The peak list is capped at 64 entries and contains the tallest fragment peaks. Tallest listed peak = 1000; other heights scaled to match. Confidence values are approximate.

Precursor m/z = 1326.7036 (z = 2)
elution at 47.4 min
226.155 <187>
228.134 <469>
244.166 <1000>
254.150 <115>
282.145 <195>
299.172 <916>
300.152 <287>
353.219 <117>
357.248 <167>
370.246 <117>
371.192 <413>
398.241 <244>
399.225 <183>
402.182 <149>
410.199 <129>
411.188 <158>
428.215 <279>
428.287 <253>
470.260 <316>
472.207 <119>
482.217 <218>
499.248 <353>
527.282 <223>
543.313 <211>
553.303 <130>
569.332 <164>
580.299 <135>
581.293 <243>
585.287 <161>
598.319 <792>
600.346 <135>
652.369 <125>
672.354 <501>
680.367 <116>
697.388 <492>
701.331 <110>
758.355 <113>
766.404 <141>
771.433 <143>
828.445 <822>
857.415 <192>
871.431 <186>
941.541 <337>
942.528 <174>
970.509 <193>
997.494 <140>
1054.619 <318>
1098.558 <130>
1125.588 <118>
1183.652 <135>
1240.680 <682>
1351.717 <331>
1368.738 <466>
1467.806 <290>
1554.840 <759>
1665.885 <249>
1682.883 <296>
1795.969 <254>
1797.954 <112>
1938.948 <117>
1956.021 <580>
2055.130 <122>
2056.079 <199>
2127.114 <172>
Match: VQAVEAVC(+57.02)LQSVQGELLGVEDALPK (99%)
Molecular formula: C115H194N30O39S
Cleavages seen: 22 of 24
Protein: EMILIN-2 (EMILIN2, A0A0B8RTQ8)
Organism: Sus scrofa
Neutral mass: 2651.393 Da
Order not fixed by the main ion series: V1-Q2, P24-K25
Interpreted peaks: 226.155 is y2-H2O, 228.134 is b2, 244.166 is y2, 282.145 is b3-NH3, 299.172 is b3, 357.248 is y3, 370.246 is a4, 371.192 is internal-AVEA, 398.241 is b4, 399.225 is internal-VEAV, 402.182 is internal-C(+57.02)LQ, 428.215 is internal-QAVE, 428.287 is y4, 527.282 is b5, 543.313 is y5, 581.293 is b6-NH3, 598.319 is b6, 672.354 is y6, 680.367 is b7-NH3, 697.388 is b7, 771.433 is y7, 828.445 is y8, 857.415 is b8, 941.541 is y9, 970.509 is b9, 1054.619 is y10, 1098.558 is b10, 1183.652 is y11, 1240.680 is y12, 1351.717 is y13-NH3, 1368.738 is y13, 1467.806 is y14, 1554.840 is y15, 1665.885 is y16-NH3, 1682.883 is y16, 1795.969 is y17, 1956.021 is y18

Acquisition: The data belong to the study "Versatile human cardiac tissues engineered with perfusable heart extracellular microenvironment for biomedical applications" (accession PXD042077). The sample comes from Sus scrofa domesticus. Conditions of this sample: material: decellularized heart extracellular matrix hydrogel. The peptides come from proteins digested with trypsin. These are HCD spectra acquired on Q Exactive HF.